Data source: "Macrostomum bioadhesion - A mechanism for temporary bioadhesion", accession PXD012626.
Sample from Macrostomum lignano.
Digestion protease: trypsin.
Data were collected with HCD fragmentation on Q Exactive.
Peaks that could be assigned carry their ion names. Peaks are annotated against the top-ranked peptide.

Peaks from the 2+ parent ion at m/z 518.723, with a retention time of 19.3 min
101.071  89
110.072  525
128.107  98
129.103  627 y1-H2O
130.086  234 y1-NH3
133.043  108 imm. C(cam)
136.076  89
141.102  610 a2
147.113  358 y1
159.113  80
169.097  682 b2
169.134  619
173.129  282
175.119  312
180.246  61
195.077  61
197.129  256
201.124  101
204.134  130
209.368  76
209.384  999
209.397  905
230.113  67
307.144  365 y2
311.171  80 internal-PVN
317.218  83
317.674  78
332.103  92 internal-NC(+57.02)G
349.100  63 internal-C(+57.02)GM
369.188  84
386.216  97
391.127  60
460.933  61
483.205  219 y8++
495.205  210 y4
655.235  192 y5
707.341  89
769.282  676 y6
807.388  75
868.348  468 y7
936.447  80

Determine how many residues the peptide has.
It contains 9 residues.

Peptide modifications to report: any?
Yes, as follows: carbamidomethylation on C5 and carbamidomethylation on C8.

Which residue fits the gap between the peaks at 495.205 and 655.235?
The spacing comes out at 160.030. That corresponds to cysteine (C) with carbamidomethylation, residue mass 160.031.

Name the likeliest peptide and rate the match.
APVNC(+57.02)GMC(+57.02)K (secure)

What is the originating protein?
Cupin_8 domain-containing protein (A0A1I8HGB8), residues 138 to 146 (other genes whose proteins hold it: 3).